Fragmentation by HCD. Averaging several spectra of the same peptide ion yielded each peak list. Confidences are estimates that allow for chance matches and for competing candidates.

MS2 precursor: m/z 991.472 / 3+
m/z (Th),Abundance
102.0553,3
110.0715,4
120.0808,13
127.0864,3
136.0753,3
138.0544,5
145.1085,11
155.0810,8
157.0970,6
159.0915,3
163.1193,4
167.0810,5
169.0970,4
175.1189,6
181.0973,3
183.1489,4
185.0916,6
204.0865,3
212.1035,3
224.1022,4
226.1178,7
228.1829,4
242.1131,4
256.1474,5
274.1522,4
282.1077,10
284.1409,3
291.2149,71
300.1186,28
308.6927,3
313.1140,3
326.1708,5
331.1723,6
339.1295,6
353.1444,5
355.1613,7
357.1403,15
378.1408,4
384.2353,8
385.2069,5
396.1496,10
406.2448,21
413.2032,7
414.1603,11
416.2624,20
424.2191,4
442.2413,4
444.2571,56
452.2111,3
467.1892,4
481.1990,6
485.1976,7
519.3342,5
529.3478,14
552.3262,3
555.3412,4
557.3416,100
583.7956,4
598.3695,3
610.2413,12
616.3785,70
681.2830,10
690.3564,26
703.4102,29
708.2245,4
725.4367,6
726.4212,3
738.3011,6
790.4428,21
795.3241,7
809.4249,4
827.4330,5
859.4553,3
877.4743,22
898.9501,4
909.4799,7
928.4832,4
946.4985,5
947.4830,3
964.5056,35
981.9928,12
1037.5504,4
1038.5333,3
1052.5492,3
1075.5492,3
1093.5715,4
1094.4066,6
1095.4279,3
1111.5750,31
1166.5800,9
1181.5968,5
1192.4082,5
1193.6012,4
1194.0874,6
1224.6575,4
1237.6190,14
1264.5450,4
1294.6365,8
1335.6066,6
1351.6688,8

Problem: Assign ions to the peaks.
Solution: 291.2149 is y1, 406.2448 is y2, 616.3785 is y4, 308.6927 is y4^2, 703.4102 is y5, 790.4428 is y6, 877.4743 is y7, 964.5056 is y8, 1111.5750 is y9, 1224.6575 is y10, 274.1522 is b1, 331.1723 is b2, 444.2571 is b3, 557.3416 is b4, 725.4367 is b6, 1335.6066 is b11, 598.3695 is y4-H2O, 946.4985 is y8-H2O, 947.4830 is y8-NH3, 1093.5715 is y9-H2O, 909.4799 is b8-H3PO4, 1166.5800 is b10-H3PO4, 1237.6190 is b11-H3PO4, 1294.6365 is b12-H3PO4, 1351.6688 is b13-H3PO4, 416.2624 is a3, 529.3478 is a4, 127.0864 is int. GP-CO, 155.0810 is int. GP, 157.0970 is int. PS-CO, 167.0810 is int. PS-H2O, 169.0970 is int. PA, 185.0916 is int. PS, 212.1035 is int. GGP, 224.1022 is int. GPS-H2O, 242.1131 is int. GPS, 282.1077 is int. PSD-H2O, 300.1186 is int. PSD, 326.1708 is int. PLD, 357.1403 is int. GPSD, 385.2069 is int. SSPL, 413.2032 is int. PSDI, 708.2245 is int. PAS[Phospho]DQE, 102.0553 is imm(E), 120.0808 is imm(F), 145.1085 is whole tag

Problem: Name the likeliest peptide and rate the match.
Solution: [iTRAQ4plex]-EGLLPAS[Phospho]DQEAGGPSDIFSSSSPLDK[iTRAQ4plex]
ID confidence: secure

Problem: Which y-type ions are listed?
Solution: y1, y2, y4, y5, y6, y7, y8, y9 and y10.